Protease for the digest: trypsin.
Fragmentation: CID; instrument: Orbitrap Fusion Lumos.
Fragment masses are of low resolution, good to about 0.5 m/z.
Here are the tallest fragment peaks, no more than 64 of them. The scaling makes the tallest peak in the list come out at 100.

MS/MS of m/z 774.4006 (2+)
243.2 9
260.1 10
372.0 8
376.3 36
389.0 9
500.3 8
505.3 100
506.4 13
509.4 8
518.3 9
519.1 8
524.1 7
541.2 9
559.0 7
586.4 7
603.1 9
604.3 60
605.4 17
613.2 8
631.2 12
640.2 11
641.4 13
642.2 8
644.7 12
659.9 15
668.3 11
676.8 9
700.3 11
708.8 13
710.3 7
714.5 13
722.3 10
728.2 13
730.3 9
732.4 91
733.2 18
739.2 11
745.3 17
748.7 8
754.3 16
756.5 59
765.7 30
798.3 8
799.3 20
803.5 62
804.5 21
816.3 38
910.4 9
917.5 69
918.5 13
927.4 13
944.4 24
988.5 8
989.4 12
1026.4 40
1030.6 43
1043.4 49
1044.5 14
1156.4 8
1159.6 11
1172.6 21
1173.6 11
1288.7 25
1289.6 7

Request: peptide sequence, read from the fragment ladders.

The precursor, m/z 774.4006 with charge state 2+, has neutral mass 1546.787 Da.

Reading from the C-terminal end, the y series starts at water plus a proton (19.018):
y1 376.3: +357.3 = K(+229.16)
y2 505.3: +129.0 = E
y3 604.3: +99.0 = V
y4 732.4: +128.1 = Q
y5 803.5: +71.1 = A
y6 917.5: +114.0 = N
y7 1030.6: +113.1 = L/I
y8 1159.6: +129.0 = E
y9 1288.7: +129.1 = E
From the last y ion up to MH+: 259.1 = a gap consistent with C(+57.02) + V, or M + Q

Series: b; read from: N-terminus; start: a proton (1.007):
b2 260.1: +259.1 = a gap consistent with C(+57.02) + V, or M + Q
b3 389.0: +128.9 = E
b4 518.3: +129.3 = E
b5 631.2: +112.9 = L/I
b6 745.3: +114.1 = N
b7 816.3: +71.0 = A
b8 944.4: +128.1 = Q
b9 1043.4: +99.0 = V
b10 1172.6: +129.2 = E
Gap between the last b ion and the whole peptide (MH+, less water): 357.2 = K(+229.16)

These singly charged ions give only part of the sequence: [gap 259.1]EELNAQVEK[TMT6plex]. L stands for leucine or isoleucine, which have the same mass.

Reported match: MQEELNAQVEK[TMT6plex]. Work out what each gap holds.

259.1 Da is MQ, whose residues add up to 259.099.
The peptide's calculated mass is 1546.786 Da.

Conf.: very high, 99%
Interpreted peaks: 505.3 y2; 732.4 y4; 917.5 y6; 803.5 y5; 604.3 y3; 1043.4 b9; 1030.6 y7; 1026.4 b9-NH3; 816.3 b7; 376.3 y1; 1288.7 y9; 944.4 b8; 804.5 y5 13C; 1172.6 b10; 799.3 b7-NH3; 733.2 y4 13C; 745.3 b6; 605.4 y3 13C; 1044.5 b9 13C; 918.5 y6 13C; 506.4 y2 13C; 708.8 y10++; 927.4 b8-NH3; 728.2 b6-NH3; 631.2 b5; 1159.6 y8; 1173.6 b10 13C; 260.1 b2; 389.0 b3; 518.3 b4; 243.2 b2-NH3; 798.3 b7-H2O; 372.0 b3-NH3; 613.2 b5-H2O; 500.3 b4-H2O; 586.4 y3-H2O; 1289.6 y9 13C